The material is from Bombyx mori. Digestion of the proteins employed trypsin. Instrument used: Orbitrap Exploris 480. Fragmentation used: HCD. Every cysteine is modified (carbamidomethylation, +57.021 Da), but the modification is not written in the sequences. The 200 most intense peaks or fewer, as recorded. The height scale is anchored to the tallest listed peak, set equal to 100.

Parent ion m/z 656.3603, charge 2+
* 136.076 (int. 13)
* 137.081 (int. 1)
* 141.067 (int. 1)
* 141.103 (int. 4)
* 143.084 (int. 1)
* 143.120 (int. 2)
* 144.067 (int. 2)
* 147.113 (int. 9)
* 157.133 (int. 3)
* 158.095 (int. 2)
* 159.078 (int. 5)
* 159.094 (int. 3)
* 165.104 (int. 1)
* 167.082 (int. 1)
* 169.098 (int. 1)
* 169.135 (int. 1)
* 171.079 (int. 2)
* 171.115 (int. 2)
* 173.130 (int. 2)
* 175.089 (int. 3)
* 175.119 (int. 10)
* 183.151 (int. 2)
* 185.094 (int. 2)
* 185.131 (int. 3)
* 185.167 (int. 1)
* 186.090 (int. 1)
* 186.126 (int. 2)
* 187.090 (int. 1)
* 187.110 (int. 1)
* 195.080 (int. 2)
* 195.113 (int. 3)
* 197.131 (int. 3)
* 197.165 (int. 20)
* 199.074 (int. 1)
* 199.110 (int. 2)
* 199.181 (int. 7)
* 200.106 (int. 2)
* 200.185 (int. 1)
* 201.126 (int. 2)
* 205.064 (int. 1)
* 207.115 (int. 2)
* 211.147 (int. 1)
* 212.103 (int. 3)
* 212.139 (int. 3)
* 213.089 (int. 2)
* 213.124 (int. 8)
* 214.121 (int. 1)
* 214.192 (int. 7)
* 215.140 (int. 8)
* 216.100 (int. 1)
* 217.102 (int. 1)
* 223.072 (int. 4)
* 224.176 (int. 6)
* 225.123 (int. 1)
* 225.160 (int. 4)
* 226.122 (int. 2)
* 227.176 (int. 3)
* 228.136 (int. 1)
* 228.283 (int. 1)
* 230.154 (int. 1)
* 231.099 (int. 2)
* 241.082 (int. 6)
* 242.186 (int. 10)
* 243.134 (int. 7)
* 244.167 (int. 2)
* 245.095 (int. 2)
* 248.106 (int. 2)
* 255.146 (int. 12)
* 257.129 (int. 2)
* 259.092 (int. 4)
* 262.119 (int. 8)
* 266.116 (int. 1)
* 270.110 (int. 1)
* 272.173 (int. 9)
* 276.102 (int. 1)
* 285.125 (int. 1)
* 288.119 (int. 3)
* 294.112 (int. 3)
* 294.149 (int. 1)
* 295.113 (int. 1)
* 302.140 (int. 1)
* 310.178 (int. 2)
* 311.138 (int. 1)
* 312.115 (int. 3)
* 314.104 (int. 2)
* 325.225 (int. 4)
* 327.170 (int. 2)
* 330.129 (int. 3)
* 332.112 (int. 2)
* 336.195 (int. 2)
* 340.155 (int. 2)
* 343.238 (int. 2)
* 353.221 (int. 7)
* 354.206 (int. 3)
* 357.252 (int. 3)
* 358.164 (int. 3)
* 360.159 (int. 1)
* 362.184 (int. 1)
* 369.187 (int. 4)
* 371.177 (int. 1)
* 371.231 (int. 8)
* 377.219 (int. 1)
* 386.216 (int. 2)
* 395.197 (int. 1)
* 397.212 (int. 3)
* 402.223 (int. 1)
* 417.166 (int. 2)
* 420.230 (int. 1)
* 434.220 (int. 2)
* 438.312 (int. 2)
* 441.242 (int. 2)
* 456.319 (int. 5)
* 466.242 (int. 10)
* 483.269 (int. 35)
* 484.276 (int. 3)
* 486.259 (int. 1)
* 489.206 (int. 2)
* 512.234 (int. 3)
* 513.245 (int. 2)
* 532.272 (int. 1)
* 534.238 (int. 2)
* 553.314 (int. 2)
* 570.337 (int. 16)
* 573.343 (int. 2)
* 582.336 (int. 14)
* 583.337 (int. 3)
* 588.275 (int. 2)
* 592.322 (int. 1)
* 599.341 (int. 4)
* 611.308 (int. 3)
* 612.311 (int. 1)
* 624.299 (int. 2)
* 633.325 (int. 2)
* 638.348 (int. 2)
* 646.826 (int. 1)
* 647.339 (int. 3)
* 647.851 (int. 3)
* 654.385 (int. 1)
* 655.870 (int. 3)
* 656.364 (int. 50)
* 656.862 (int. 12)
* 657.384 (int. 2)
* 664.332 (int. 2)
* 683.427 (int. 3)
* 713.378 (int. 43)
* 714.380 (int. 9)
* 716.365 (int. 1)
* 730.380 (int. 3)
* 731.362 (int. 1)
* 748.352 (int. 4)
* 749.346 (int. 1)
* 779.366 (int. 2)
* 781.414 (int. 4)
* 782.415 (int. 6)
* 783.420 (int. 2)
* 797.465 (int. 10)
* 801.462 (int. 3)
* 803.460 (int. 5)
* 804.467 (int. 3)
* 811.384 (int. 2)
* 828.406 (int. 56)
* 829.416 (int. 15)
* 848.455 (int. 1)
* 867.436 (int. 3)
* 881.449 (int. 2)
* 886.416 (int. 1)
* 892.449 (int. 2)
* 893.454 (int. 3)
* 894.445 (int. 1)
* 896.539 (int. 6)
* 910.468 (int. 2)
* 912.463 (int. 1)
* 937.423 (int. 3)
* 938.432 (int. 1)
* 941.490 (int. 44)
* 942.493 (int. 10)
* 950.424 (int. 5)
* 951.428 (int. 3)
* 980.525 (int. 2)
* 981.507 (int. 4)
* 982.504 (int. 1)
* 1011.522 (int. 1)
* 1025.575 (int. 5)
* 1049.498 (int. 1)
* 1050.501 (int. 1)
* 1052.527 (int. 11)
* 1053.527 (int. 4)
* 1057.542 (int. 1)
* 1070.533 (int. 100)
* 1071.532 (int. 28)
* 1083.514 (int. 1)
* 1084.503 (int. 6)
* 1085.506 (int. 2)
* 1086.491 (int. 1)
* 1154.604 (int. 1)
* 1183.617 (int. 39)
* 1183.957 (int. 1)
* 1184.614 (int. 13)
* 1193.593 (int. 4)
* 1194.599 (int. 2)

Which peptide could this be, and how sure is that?
KIEIDMVPNPR
Conf.: 99%

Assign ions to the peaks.
158.095: y1-NH3 | 175.119: y1 | 212.103: internal PN | 214.192: a2 | 215.140: internal IE-CO | 224.176: b2-H2O | 225.123: internal IE-H2O | 225.160: b2-NH3 | 242.186: b2 | 243.134: internal IE | 255.146: y2-NH3 | 272.173: y2 | 343.238: a3 | 353.221: b3-H2O | 354.206: b3-NH3 | 358.164: internal EID | 360.159: internal IDM | 369.187: y3-NH3 | 371.231: b3 | 386.216: y3 | 466.242: y4-NH3 | 483.269: y4 | 484.276: y4+i | 489.206: internal EIDM | 582.336: y5 | 583.337: y5+i | 599.341: b5 | 647.851: p-NH3(2+) | 656.364: p(2+) | 656.862: p(2+)+i | 713.378: y6 | 714.380: y6+i | 730.380: b6 | 811.384: y7-NH3 | 828.406: y7 | 829.416: y7+i | 941.490: y8 | 942.493: y8+i | 1052.527: y9-H2O | 1053.527: y9-H2O+i | 1070.533: y9 | 1071.532: y9+i | 1183.617: y10 | 1184.614: y10+i

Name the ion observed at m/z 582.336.
The peak at m/z 582.336 is assigned to y5, which represents the last 5 residues (VPNPR), charge 1+.

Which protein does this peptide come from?
Phenoloxidase-activating factor 2 (733001, Q1HPQ5), residues 293 to 303.

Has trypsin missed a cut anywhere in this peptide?
The number of missed sites is 1: after K1.

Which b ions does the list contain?
b2, b3, b5 and b6.